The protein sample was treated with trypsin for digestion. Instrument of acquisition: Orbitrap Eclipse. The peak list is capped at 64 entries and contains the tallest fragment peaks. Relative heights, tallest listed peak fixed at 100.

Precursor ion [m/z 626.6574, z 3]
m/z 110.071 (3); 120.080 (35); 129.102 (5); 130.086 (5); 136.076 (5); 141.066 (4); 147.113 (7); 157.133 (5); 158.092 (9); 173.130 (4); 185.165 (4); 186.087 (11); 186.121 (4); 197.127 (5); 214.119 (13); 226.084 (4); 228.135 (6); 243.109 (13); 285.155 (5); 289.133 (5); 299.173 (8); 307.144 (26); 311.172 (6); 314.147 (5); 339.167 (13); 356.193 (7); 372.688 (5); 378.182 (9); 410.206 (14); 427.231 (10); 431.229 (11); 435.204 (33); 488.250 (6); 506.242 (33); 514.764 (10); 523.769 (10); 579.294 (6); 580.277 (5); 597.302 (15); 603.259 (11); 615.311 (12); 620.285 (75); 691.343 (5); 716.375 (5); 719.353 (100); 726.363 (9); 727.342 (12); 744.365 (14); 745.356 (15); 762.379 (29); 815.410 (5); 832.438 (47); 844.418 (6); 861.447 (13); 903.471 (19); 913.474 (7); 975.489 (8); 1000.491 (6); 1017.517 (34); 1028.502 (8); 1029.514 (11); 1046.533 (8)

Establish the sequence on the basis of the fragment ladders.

Precursor: m/z 626.6574; charge: 3+; neutral mass: 1876.950 Da.

y ions, from the C-terminus, starting at water plus a proton (19.018):
y1 147.113: +128.095 = K
y2 307.144: +160.031 = C(+57.02)
y3 378.182: +71.038 = A
y4 435.204: +57.022 = G
y5 506.242: +71.038 = A
y6 620.285: +114.043 = N
y7 719.353: +99.068 = V
y8 832.438: +113.085 = L/I
y9 903.471: +71.033 = A
y10 1017.517: +114.046 = N
Subtract the last y ion from the whole peptide (MH+): 860.44 = an unread stretch

Reading the b ions from the N-terminus, with a proton (1.007) as the start:
b2 243.109: +242.102 = a gap that could be N + Q
b3 356.193: +113.084 = L/I
b4 427.231: +71.038 = A
b6 615.311: +188.080 = a gap that could be G + M, or S + T
b7 762.379: +147.068 = F
b8 861.447: +99.068 = V
b9 975.489: +114.042 = N
b10 1046.533: +71.044 = A

Combined: (242.102 Da)LA(188.080 Da)FVNALVNAGAC(+57.02)K. These steps give only the mass of each gap. L = Leu or Ile.

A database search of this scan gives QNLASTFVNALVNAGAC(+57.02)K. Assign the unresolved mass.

242.102 = QN (calculated 242.102)
188.080 = ST (calculated 188.080)
The peptide's calculated mass is 1876.947 Da.

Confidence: 99%
Annotated peaks:
120.08 → immonium F
129.10 → y(1)-18
130.09 → y(1)-17
147.11 → y(1)
158.09 → internal NA-28
186.09 → internal NA
214.12 → internal VN
226.08 → b(2)-17
228.14 → internal NL
243.11 → b(2)
285.16 → internal VNA
289.13 → y(2)-18
299.17 → internal NLA
307.14 → y(2)
314.15 → internal NAGA
339.17 → b(3)-17
356.19 → b(3)
378.18 → y(3)
410.21 → b(4)-17
427.23 → b(4)
435.20 → y(4)
506.24 → y(5)
597.30 → b(6)-18
603.26 → y(6)-17
615.31 → b(6)
620.29 → y(6)
719.35 → y(7)
726.36 → y(14)^2+
744.37 → b(7)-18
745.36 → b(7)-17
762.38 → b(7)
815.41 → y(8)-17
832.44 → y(8)
844.42 → b(8)-17
861.45 → b(8)
903.47 → y(9)
975.49 → b(9)
1000.49 → y(10)-17
1017.52 → y(10)
1029.51 → b(10)-17
1046.53 → b(10)